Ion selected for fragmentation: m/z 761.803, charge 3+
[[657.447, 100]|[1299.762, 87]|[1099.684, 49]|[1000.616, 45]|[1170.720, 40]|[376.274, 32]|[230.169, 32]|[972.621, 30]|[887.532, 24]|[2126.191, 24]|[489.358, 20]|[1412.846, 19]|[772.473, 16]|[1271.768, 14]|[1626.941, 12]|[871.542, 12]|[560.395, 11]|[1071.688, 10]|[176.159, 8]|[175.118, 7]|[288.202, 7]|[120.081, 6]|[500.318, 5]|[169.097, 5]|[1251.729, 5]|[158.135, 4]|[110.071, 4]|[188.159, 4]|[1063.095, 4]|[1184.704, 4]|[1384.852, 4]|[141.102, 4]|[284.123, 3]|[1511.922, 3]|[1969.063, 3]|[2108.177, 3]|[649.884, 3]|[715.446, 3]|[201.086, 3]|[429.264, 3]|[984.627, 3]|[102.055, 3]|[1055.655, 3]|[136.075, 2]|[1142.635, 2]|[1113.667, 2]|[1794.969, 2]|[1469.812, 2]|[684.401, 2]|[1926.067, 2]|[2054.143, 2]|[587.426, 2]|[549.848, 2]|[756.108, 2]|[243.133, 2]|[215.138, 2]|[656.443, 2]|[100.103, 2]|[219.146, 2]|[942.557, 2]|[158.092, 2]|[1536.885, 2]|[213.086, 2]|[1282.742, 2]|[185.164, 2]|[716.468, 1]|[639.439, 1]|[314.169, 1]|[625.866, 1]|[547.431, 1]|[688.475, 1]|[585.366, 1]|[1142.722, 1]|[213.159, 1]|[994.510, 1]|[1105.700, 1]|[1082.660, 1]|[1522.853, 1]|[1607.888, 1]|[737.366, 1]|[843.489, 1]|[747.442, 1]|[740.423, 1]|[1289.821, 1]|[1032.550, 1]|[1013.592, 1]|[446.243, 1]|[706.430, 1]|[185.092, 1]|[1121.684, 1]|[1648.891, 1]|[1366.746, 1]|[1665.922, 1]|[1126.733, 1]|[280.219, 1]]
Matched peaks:
- 102.055: Imm-E
- 141.102: int(PA-CO)
- 169.097: int(PA)
- 185.092: int(DP-CO)
- 185.164: int(LV-CO)
- 201.086: int(AE)
- 213.086: int(DP)
- 213.159: int(LV)
- 215.138: int(EI-CO)
- 230.169: intact tag
- 243.133: int(EI)
- 284.123: int(DPA)
- 314.169: int(AEI)
- 376.274: y1
- 489.358: y2
- 560.395: y3
- 587.426: b1
- 639.439: y4-H2O
- 657.447: y4
- 688.475: a2
- 716.468: b2
- 747.442: y12-NH3^2+
- 772.473: y5
- 871.542: y6
- 887.532: b4
- 972.621: a5
- 984.627: y7
- 1000.616: b5
- 1071.688: a6
- 1082.660: b6-NH3
- 1099.684: b6
- 1113.667: y8
- 1142.722: a7
- 1170.720: b7
- 1184.704: y9
- 1271.768: a8
- 1282.742: b8-NH3
- 1299.762: b8
- 1384.852: a9
- 1412.846: b9
- 1511.922: b10
- 1626.941: b11
Peptide candidates:
1) [TMT6plex]-K[TMT6plex]EGNLVAEIVDPALK[TMT6plex]: 99%
Monoisotopic mass: 2282.3818 Da
Cleavages seen: 13 of 14
Protein's organism: Nematostella vectensis
Measured neutral mass: 2282.387 Da

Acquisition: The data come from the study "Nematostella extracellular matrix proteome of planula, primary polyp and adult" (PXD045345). The sample was prepared from Nematostella vectensis. Conditions of this sample: material: decellularized mesoglea (extracellular matrix). Enzyme used for proteolysis: trypsin. Instrument: Q Exactive.